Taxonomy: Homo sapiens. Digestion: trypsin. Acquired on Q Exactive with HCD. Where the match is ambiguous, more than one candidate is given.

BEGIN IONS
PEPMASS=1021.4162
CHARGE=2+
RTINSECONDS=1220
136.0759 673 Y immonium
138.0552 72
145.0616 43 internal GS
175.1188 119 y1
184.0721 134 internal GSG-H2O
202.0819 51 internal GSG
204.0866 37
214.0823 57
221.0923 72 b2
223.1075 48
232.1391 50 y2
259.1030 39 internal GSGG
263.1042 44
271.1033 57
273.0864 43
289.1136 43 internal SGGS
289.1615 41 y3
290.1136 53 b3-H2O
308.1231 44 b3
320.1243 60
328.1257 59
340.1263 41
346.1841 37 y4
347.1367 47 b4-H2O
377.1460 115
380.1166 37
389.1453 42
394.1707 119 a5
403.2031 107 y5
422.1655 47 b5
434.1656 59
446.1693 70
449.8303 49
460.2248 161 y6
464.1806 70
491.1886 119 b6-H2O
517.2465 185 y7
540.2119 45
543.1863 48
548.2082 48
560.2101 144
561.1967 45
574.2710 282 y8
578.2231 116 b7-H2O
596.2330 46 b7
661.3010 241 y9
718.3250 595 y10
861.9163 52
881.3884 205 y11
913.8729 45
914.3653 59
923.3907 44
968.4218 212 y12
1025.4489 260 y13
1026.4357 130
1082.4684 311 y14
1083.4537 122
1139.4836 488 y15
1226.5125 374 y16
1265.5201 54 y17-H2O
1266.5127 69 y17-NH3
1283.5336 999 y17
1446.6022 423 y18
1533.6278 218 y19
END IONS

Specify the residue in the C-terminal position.
Arginine [R].

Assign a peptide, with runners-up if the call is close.
YGSGGSSYGSGGGSYGSGGGGGGGR
Confidence: 99%
Alternatives: -

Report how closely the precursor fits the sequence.
Theoretical m/z = 1021.4152, thus error = +1.0 ppm.